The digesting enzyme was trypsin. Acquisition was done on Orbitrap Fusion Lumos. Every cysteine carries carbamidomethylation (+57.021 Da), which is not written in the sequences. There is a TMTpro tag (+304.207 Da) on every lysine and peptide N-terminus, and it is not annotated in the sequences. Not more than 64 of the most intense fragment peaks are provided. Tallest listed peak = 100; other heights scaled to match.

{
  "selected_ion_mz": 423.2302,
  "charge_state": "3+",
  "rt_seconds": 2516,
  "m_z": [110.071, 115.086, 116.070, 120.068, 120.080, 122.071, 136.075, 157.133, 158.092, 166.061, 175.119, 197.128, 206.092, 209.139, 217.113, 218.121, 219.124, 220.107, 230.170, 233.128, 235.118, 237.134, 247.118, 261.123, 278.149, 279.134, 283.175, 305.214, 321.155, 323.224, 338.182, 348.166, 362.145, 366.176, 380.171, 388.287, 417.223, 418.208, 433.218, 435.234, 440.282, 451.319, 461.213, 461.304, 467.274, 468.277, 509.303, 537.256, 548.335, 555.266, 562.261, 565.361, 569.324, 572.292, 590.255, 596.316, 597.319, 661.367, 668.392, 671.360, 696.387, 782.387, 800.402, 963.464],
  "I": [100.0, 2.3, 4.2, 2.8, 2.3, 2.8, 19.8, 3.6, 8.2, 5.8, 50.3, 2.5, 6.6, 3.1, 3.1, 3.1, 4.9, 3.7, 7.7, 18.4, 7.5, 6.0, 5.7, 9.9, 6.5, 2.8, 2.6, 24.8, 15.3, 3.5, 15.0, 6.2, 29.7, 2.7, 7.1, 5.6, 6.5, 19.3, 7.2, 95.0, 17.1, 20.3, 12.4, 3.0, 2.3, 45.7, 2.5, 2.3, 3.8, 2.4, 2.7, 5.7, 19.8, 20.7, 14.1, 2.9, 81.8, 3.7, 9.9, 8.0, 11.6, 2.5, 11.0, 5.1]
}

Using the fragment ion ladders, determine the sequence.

Precursor: m/z 423.2302; charge: 3+; neutral mass: 1266.669 Da.

y-ion ladder, read starting at the C-terminus, from H2O plus a proton (19.018):
y1 175.119: +156.101 = R
y2 338.182: +163.063 = Y
y3 435.234: +97.052 = P
y4 572.292: +137.058 = H
y5 671.360: +99.068 = V
y6 800.402: +129.042 = E
Interval from the last y ion to the full peptide (MH+): 467.27 = Y with the terminal +304.21

In the b series, reading runs from the N-terminus and begins at a proton (1.007):
b1 468.277: +467.270 = Y with the terminal +304.21
b2 597.319: +129.042 = E
b3 696.387: +99.068 = V

Sequence matched: YEVHPYR (theoretical mass 1266.668 Da).

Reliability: 99%
Ion assignments:
* 110.071 = imm H
* 136.075 = imm Y
* 158.092 = y1-NH3
* 175.119 = y1
* 209.139 = VH-CO internal
* 218.121 = y3++
* 233.128 = PY-CO internal
* 235.118 = HP internal
* 237.134 = VH internal
* 261.123 = PY internal
* 305.214 = cleaved tag
* 321.155 = y2-NH3
* 338.182 = y2
* 348.166 = EVH-H2O internal
* 366.176 = EVH internal
* 417.223 = b4++
* 418.208 = y3-NH3
* 435.234 = y3
* 440.282 = a1
* 468.277 = b1
* 555.266 = y4-NH3
* 569.324 = a2
* 572.292 = y4
* 597.319 = b2
* 668.392 = a3
* 671.360 = y5
* 696.387 = b3
* 782.387 = y6-H2O
* 800.402 = y6